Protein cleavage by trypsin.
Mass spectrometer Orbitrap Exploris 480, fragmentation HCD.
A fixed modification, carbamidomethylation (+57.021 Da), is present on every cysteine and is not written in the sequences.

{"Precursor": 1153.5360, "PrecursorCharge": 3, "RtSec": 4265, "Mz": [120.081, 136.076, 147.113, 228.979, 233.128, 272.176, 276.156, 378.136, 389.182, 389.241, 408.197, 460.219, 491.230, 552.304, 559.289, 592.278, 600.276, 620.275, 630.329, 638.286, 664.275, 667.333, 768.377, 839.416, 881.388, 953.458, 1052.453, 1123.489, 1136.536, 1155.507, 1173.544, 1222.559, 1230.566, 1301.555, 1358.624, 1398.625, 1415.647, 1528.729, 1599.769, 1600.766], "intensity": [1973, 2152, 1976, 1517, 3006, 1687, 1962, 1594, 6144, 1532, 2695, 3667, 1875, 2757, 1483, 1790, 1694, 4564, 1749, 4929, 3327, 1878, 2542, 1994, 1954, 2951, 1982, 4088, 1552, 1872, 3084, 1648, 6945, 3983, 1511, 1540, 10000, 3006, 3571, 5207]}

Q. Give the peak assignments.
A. 147.113: y1 +K | 276.156: y2 +E | 389.241: y3 +L | 552.304: y4 +Y | 667.333: y5 +D | 768.377: y6 +T | 839.416: y7 +A | 953.458: y8 +N | 1173.544: y10 +GY | 1230.566: y11 +G | 1358.624: y12 +Q | 1415.647: y13 +G | 1528.729: y14 +I | 1599.769: y15 +A | 408.197: b3 +LFM[+15.9949] | 638.286: b5 +TE | 1301.555: b11 | 491.230: b4-18 | 620.275: b5-18 | 378.136: int(M[+15.9949]TE) | 389.182: int(PYQ) | 460.219: int(PYQA) | 559.289: int(PYQAV) | 630.329: int(PYQAVA) | 664.275: int(PSGQFM[+15.9949]) | 120.081: F immonium | 136.076: Y immonium | 1600.766: y15 iso1

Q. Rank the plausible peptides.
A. LFM[+15.9949]TEPSGQFM[+15.9949]PYQAVAIGQGGYNATDYLEK (confidence 0.99)

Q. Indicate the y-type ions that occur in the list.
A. y1, y2, y3, y4, y5, y6, y7, y8, y10, y11, y12, y13, y14 and y15.

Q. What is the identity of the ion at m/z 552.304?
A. Peak m/z 552.304 -> y4: the last 4 residues (YLEK), charge 1+.